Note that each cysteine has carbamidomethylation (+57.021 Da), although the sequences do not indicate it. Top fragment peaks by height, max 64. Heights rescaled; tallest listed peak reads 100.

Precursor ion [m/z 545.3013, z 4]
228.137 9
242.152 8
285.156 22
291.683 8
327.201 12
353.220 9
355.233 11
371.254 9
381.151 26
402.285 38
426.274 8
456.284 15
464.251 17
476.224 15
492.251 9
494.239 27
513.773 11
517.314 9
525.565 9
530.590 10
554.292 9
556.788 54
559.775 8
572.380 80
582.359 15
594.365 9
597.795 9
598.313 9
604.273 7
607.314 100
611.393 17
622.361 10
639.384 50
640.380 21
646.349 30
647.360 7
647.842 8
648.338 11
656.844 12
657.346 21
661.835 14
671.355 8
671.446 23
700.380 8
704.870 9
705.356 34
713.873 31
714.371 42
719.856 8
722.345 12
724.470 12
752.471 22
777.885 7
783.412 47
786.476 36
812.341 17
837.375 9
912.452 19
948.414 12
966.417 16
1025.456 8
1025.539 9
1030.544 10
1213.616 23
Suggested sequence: ILQINGINVTSLEHEDVRK
Match probability: 99%
Modified residues: none
Formula: C94H160N28O31
Calculated mass: 2177.1804 Da
Bonds covered: 13 of 18
Order not shown by the fragments: I1-Q3, I4-N5, V17-K19
Ion assignments:
* 402.285 = y3 +VRK
* 517.314 = y4 +D
* 646.349 = y5 +E
* 783.412 = y6 +H
* 912.452 = y7 +E
* 1025.539 = y8 +L
* 556.788 = y9++ +S
* 1213.616 = y10 +T
* 607.314 = y10++
* 656.844 = y11++ +V
* 713.873 = y12++ +N
* 355.233 = b3 +ILQ
* 582.359 = b5 +IN
* 639.384 = b6 +G
* 752.471 = b7 +I
* 598.313 = y10-H2O++
* 647.842 = y11-H2O++
* 648.338 = y11-NH3++
* 704.870 = y12-H2O++
* 705.356 = y12-NH3++
* 622.361 = b6-NH3
* 724.470 = a7
* 242.152 = LQ internal
* 285.156 = ING internal
* 327.201 = INV internal
* 714.371 = y12++ M+1

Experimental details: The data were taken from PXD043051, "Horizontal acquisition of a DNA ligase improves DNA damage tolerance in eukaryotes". In terms of species, the sample is from Adineta vaga. Recorded for this sample: material: whole animal soluble protein extract. The protein sample was treated with trypsin for digestion. What were the spectra measured on? timsTOF Pro.